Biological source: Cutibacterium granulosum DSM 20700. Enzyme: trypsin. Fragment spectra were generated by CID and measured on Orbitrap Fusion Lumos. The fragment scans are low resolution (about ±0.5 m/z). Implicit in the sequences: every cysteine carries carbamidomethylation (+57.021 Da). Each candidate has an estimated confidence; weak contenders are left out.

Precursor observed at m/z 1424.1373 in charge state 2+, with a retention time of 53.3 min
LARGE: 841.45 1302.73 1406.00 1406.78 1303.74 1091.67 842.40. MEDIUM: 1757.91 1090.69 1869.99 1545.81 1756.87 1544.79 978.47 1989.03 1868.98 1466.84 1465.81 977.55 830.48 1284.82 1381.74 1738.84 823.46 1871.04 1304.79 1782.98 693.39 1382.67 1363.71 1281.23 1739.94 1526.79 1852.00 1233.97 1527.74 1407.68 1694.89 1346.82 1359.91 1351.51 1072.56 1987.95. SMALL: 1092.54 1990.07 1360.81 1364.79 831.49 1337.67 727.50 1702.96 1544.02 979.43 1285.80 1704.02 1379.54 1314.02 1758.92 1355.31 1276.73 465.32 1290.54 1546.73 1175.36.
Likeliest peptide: HMTIWGN(+0.98)HSSTQYPDLFHTEVCGK picked at isotope +1 - 90%
Mods: deamidation on N7; Formula: C125H180N34O39S2; Calculated monoisotopic mass: 2845.2588 Da; Precursor neutral mass: 2846.260 Da (M+1 peak); Residues the ladder does not order: M2-N7, T11-Q12, P14-D15, T19-K24
Fragment annotation:
| m/z | ion |
|---|---|
| 465.32 | b4-H2O |
| 693.39 | y6 |
| 823.46 | b7-H2O |
| 830.48 | y7 |
| 831.49 | y7+i |
| 841.45 | b7 |
| 842.40 | b7+i |
| 977.55 | y8 |
| 978.47 | b8 |
| 979.43 | b8+i |
| 1072.56 | y9-H2O |
| 1090.69 | y9 |
| 1284.82 | y11-H2O |
| 1285.80 | y11-H2O+i |
| 1302.73 | y11 |
| 1303.74 | y11+i |
| 1355.31 | y23^2 |
| 1363.71 | b12-H2O |
| 1364.79 | b12-H2O+i |
| 1381.74 | b12 |
| 1382.67 | b12+i |
| 1465.81 | y12 |
| 1466.84 | y12+i |
| 1526.79 | b13-H2O |
| 1544.79 | b13 |
| 1694.89 | y14 |
| 1738.84 | b15-H2O |
| 1739.94 | b15-H2O+i |
| 1756.87 | b15 |
| 1757.91 | b15+i |
| 1852.00 | b16-H2O or y16-NH3 |
| 1868.98 | y16 |
| 1869.99 | b16 |
| 1871.04 | b16+i |
| 1987.95 | y17-H2O |
| 1989.03 | y17-NH3 or a17 |